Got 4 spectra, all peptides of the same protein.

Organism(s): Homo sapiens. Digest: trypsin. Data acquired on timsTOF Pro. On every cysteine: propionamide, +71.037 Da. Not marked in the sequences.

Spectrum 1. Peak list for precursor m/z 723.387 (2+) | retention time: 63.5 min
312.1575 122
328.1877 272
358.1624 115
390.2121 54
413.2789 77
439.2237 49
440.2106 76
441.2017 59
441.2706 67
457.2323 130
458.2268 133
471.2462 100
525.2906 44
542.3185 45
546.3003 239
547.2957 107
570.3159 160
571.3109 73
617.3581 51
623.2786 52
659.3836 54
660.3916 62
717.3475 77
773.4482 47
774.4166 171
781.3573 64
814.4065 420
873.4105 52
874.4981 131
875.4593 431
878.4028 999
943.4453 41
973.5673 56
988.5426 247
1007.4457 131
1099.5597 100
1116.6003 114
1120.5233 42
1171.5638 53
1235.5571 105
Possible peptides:
- DTLQITDLGVSGAR (confidence 0.99)
Assigned peaks:
- 312.1575: b3-H2O
- 390.2121: y4
- 440.2106: b4-H2O
- 441.2017: b4-NH3
- 458.2268: b4
- 546.3003: y6
- 571.3109: b5
- 659.3836: y7
- 774.4166: y8
- 875.4593: y9
- 988.5426: y10
- 1116.6003: y11

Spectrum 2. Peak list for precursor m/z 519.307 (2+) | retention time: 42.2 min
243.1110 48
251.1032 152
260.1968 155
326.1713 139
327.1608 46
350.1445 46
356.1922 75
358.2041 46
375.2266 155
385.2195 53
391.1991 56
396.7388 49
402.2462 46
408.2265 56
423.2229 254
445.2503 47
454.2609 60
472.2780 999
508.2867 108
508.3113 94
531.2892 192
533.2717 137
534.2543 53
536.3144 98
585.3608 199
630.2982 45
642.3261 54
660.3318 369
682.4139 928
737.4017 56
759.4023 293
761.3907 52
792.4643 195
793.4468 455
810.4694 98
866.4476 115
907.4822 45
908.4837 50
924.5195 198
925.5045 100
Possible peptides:
- INQPLPDLK (confidence 0.99)
Assigned peaks:
- 243.1110: internal NQ
- 260.1968: y2
- 326.1713: internal LPD
- 356.1922: b3
- 375.2266: y3
- 396.7388: y7-H2O++
- 423.2229: internal PLPD
- 454.2609: y4-H2O
- 472.2780: y4
- 585.3608: y5
- 682.4139: y6
- 761.3907: b7-NH3
- 792.4643: y7-H2O
- 793.4468: y7-NH3
- 810.4694: y7
- 907.4822: y8-NH3
- 908.4837: y8-NH3 isotope
- 924.5195: y8

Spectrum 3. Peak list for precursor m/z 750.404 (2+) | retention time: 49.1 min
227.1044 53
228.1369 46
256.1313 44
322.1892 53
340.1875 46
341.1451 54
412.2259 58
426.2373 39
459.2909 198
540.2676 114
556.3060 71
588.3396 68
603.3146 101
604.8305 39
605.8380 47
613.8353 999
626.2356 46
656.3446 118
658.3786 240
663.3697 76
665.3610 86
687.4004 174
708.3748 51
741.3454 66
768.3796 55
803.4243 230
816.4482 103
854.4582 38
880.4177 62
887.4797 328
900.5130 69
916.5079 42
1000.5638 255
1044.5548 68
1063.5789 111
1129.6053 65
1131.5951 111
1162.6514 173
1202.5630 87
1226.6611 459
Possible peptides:
- SSVPEIAEVEPSKK (confidence 0.99)
Assigned peaks:
- 227.1044: internal PE
- 256.1313: b3-H2O
- 340.1875: internal PEI
- 459.2909: y4
- 540.2676: internal PEIAE
- 556.3060: y10-H2O++
- 588.3396: y5
- 604.8305: y11-H2O++
- 613.8353: y11++
- 663.3697: y12++
- 687.4004: y6
- 816.4482: y7
- 887.4797: y8
- 1000.5638: y9
- 1129.6053: y10
- 1226.6611: y11

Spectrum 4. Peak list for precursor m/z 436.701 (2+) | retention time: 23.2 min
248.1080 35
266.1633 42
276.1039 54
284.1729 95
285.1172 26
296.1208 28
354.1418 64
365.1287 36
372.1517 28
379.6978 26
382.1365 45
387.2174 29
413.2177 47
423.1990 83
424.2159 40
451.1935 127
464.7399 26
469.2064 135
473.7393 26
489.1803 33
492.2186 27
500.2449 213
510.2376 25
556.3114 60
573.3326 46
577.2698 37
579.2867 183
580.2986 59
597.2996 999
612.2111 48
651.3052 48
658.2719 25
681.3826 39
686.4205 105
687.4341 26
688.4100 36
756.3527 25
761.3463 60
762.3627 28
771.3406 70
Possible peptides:
- TCPSEHK (confidence 0.99)
Assigned peaks:
- 248.1080: a2
- 266.1633: y2-H2O
- 276.1039: b2
- 284.1729: y2
- 354.1418: internal SEH
- 413.2177: y3
- 451.1935: internal PSEH
- 500.2449: y4
- 579.2867: y5-H2O
- 597.2996: y5
- 771.3406: y6

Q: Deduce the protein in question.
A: Microtubule-associated protein 2 (MAP2, P11137).